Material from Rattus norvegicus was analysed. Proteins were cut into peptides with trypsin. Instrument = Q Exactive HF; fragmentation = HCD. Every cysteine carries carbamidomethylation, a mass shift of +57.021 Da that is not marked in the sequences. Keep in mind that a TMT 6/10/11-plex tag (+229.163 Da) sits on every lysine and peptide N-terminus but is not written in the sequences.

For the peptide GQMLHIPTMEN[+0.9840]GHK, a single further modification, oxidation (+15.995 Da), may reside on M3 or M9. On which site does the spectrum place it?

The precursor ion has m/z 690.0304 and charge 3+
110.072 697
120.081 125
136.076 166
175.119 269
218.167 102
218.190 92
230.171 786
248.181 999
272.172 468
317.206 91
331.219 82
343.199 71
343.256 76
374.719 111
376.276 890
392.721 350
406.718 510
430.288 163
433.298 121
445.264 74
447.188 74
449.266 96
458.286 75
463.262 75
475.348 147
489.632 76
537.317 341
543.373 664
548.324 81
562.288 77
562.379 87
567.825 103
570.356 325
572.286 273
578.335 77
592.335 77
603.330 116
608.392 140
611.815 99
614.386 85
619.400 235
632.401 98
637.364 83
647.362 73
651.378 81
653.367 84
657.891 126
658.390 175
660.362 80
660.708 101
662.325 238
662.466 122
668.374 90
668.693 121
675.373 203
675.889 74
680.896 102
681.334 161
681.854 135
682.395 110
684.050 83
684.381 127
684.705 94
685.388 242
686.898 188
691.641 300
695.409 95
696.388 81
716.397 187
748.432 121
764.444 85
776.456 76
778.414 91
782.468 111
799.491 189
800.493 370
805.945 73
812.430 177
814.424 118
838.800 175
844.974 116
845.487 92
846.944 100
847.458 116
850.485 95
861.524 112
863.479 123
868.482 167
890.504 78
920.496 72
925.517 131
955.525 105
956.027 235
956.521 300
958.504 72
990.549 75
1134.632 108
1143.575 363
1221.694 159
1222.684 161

The modification is located at M3, i.e. GQM[+15.9949]LHIPTMEN[+0.9840]GHK. M3 fits b_5^2 at 406.718, y_8^2 at 572.286 and y_8 at 1143.575; the alternative, M9, fails to.

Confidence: confident, 99%
Fragment assignments: imm H (110.07), intact tag (230.17), y_4^2 (343.20), y_1 (376.28), b_5^2 (406.72), b_6^2 (463.26), b_3 (562.29), y_3 (570.36), y_8^2 (572.29), b_4 (675.37), y_4 (685.39), b_5-CH4SO (748.43), b_5 (812.43), y_5 (814.42), b_6 (925.52), y_8 (1143.58)